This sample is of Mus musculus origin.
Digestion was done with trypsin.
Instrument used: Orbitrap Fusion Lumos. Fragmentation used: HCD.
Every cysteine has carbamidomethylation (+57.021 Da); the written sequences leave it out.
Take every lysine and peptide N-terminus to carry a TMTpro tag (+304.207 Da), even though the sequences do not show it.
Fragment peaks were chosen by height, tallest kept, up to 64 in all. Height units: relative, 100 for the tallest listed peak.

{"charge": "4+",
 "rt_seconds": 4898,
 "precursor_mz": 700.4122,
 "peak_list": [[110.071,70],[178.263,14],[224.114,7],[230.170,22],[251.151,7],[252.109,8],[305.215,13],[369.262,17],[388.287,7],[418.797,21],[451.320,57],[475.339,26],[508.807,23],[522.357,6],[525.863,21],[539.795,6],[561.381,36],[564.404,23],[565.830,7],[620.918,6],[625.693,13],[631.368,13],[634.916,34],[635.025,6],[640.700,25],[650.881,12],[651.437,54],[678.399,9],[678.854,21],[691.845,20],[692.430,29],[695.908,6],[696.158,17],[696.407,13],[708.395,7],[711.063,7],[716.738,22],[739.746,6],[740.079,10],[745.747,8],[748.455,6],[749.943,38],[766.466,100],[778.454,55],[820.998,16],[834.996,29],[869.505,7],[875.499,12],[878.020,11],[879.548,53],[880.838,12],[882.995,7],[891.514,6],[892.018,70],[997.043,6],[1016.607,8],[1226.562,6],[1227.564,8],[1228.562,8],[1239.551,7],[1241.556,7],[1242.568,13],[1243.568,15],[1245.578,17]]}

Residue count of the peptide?
Its length is 17 residues.

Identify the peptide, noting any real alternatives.
KVITAFN(deam)DGLNHLDSLK
Estimated confidence: firm, 99%

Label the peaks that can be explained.
110.071 = imm H; 224.114 = int(NH-CO); 251.151 = int(HL); 252.109 = int(NH); 305.215 = cleaved tag; 369.262 = b1++; 418.797 = b2++; 451.320 = y1; 475.339 = b3++; 508.807 = y6++; 525.863 = b4++; 561.381 = b5++; 564.404 = y2; 565.830 = y7++; 634.916 = b6++; 640.700 = b12+++; 650.881 = y9++; 651.437 = y3; 678.399 = b13+++; 692.430 = b7++; 695.908 = precursor-H2O++++; 696.158 = precursor-NH3++++; 696.407 = precursor-NH3++++ isotope; 708.395 = y10++; 716.738 = b14+++; 745.747 = b15+++; 748.455 = y4-H2O; 749.943 = b8++; 766.466 = y4; 778.454 = b9++; 834.996 = b10++; 879.548 = y5; 892.018 = b11++; 1016.607 = y6

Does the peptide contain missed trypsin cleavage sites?
1, C-terminal to K1.

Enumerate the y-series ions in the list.
y1, y2, y3, y4, y5, y6, y7, y9 and y10.

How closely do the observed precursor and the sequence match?
The expected m/z is 700.4113, making the error +1.3 ppm.